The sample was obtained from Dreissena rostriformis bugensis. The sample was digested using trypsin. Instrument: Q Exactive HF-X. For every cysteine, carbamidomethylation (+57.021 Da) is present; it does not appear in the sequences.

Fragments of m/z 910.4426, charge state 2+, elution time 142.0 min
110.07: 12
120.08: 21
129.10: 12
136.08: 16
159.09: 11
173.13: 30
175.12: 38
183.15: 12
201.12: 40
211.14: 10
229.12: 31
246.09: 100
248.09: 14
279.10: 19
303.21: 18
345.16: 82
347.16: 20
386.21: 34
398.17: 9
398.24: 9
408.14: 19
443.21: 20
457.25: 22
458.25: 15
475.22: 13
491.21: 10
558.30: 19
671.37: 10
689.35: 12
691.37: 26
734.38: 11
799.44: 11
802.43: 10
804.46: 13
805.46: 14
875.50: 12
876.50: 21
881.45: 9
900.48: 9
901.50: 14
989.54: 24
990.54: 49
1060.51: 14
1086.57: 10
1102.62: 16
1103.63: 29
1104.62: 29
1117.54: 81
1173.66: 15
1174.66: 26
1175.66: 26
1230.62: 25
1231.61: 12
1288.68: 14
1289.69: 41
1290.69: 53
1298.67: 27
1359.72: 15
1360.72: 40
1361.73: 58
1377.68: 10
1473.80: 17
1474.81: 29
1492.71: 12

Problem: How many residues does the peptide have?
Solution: The peptide has 16 residues.

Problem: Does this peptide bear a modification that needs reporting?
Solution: The answer is no.

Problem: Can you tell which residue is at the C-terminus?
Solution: R (arginine).

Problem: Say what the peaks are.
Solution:
- 1117.54: y10
- 201.12: a2
- 175.12: y1
- 386.21: y3
- 229.12: b2
- 1230.62: y11
- 457.25: y4
- 120.08: immonium F
- 443.21: b4
- 558.30: y5
- 1060.51: y9
- 689.35: y12²⁺
- 1492.71: y13
- 799.44: y7
- 1377.68: y12
- 671.37: y6
- 900.48: y8

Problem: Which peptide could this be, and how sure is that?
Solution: DLVDFLGCTQLTAPNR
How sure: 90%

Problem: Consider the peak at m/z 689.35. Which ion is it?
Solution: The annotation at m/z 689.35 is y12²⁺, which stands for the last 12 residues (FLGCTQLTAPNR), charge 2+.